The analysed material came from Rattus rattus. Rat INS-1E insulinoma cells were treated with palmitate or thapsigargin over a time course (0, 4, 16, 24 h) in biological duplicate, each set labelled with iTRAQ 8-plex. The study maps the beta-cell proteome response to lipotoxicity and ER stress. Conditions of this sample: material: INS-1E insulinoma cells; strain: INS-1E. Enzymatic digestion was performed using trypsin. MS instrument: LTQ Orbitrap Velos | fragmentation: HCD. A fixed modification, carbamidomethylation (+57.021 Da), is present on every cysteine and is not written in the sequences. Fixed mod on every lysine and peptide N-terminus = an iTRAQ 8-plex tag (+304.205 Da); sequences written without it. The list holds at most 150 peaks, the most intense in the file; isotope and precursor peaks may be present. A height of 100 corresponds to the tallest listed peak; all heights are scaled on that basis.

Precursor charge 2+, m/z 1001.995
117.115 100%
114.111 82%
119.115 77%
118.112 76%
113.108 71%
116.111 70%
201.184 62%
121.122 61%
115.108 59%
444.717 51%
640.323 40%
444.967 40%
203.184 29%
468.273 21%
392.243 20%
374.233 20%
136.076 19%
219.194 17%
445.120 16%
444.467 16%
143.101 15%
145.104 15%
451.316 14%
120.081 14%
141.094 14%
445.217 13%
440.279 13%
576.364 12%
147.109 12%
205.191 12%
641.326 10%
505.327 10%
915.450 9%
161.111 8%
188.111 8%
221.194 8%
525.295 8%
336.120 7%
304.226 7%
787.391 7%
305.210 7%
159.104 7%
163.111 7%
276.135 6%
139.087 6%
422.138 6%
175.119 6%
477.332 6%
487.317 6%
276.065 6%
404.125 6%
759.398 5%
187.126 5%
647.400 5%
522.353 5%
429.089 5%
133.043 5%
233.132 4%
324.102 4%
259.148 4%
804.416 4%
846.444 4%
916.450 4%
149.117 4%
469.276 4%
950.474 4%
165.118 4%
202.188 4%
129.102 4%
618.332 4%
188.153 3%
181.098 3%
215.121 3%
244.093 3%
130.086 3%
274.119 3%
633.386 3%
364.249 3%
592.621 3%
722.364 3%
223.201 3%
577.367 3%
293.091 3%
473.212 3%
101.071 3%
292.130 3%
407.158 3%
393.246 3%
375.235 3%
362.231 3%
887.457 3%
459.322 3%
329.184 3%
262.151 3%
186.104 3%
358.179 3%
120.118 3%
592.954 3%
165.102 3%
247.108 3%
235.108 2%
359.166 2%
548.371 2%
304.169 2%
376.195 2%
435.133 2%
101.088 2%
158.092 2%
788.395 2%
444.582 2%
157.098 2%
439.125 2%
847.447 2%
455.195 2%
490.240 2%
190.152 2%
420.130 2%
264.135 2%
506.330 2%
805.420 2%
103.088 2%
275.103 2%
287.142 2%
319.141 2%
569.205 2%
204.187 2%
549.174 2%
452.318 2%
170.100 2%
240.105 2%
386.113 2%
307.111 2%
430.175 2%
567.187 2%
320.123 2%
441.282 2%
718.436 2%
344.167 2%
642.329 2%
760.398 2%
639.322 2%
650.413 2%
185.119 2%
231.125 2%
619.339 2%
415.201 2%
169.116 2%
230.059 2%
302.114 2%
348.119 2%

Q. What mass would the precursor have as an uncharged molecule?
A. Using (m/z − 1.00728) × 2, the mass is 2001.975 Da.

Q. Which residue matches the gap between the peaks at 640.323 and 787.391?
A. The residue matching the gap of 147.068 is phenylalanine (F), residue mass 147.068.

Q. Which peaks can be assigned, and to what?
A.
101.071  imm(Q)
113.108  reporter
114.111  reporter
115.108  reporter
116.111  reporter
117.115  reporter
118.112  reporter
119.115  reporter
120.118  reporter
121.122  reporter
133.043  imm(C(cam))
136.076  imm(Y)
305.210  cleaved tag
440.279  a1
441.282  a1 isotope
451.316  y1
452.318  y1 isotope
468.273  b1
469.276  b1 isotope
505.327  y2-NH3
506.330  y2-NH3 isotope
522.353  y2
525.295  b2
633.386  y3-NH3
640.323  b3
641.326  b3 isotope
642.329  b3 2nd isotope
650.413  y3
759.398  a4
760.398  a4 isotope
787.391  b4
788.395  b4 isotope
887.457  a5
915.450  b5
916.450  b5 isotope

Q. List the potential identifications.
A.
  YGDFQYCDQAK (99%)